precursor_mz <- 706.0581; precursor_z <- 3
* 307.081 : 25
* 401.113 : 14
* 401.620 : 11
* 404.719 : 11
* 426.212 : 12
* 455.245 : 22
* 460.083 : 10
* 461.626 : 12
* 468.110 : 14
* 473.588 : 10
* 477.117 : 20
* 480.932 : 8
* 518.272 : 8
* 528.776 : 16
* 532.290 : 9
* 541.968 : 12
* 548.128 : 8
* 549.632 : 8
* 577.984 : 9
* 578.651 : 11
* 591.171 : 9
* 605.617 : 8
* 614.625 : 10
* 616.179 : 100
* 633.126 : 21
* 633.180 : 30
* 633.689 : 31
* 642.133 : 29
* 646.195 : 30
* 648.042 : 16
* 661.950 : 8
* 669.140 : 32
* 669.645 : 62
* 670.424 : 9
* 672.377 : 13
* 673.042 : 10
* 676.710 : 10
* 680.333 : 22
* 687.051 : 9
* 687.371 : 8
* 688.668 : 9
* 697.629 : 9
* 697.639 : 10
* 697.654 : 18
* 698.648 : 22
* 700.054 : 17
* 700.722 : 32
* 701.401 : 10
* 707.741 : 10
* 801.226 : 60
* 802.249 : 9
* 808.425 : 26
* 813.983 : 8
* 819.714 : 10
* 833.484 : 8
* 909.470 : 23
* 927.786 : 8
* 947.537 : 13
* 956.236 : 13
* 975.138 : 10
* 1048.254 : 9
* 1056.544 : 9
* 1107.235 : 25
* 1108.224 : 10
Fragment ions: 680.33 -> y5 | 808.43 -> y6 +K | 404.72 -> y6^2 | 909.47 -> y7 +T | 455.25 -> y7^2 | 1056.54 -> y8 +F | 528.78 -> y8^2 | 670.42 -> b6 | 833.48 -> b7 +Y | 947.54 -> b8 +N | 700.05 -> prec-18^3
Proposed peptide: STLRVLYNLFTKYRNVE, 90%
Theoretical neutral mass: 2115.1477 Da
Error: +2.3 ppm
Share of listed intensity explained: 16%
From protein: Alpha-parvin (Parva, Q9EPC1)
Precursor neutral mass: 2115.152 Da
Residues whose order the peaks leave open: S1-L6, Y13-E17

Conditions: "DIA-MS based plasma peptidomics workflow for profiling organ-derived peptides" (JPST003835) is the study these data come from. The sample analysed here came from Mus musculus. Sample conditions: material: kidney; extract: endogenous peptide extract. Take into account that no protease digestion was applied to these peptides. MS/MS acquired on timsTOF HT.